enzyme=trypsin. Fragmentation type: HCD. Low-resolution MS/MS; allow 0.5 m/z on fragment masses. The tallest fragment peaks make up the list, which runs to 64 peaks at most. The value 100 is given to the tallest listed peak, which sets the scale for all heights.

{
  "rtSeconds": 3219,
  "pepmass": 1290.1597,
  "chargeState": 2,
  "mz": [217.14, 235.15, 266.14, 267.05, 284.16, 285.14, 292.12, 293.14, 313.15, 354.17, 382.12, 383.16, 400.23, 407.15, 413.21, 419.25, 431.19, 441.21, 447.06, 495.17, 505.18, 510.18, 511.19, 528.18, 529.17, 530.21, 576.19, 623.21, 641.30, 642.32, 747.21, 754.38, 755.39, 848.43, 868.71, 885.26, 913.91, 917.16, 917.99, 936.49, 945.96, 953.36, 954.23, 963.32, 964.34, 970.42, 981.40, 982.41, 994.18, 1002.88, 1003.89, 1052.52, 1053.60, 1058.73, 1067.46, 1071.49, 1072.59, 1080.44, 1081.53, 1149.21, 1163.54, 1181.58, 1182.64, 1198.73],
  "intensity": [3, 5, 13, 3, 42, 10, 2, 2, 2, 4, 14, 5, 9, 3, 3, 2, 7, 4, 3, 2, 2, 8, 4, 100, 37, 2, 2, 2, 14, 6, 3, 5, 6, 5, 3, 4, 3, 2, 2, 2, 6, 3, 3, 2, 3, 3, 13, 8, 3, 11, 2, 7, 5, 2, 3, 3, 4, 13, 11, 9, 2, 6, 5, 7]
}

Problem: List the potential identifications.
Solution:
  AIVYENGPHVTTPEWMLLPFHK (98%)

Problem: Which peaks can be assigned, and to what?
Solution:
b3-H2O 266.14
b3 or y2 284.16
y3-H2O 413.21
a4 419.25
y3 431.19
y4-H2O 510.18
y4 528.18
y4 isotope 529.17
b5 576.19
y5-H2O 623.21
y5 641.30
y5 isotope 642.32
b7 747.21
y6 754.38
a9 953.36
b9-H2O 963.32
b9-NH3 964.34
b9 981.40
b9 isotope 982.41
y17++ 1002.88
a10 1052.52
y8 1071.49
b10 1080.44
b10 isotope 1081.53
b11-H2O 1163.54
b11 1181.58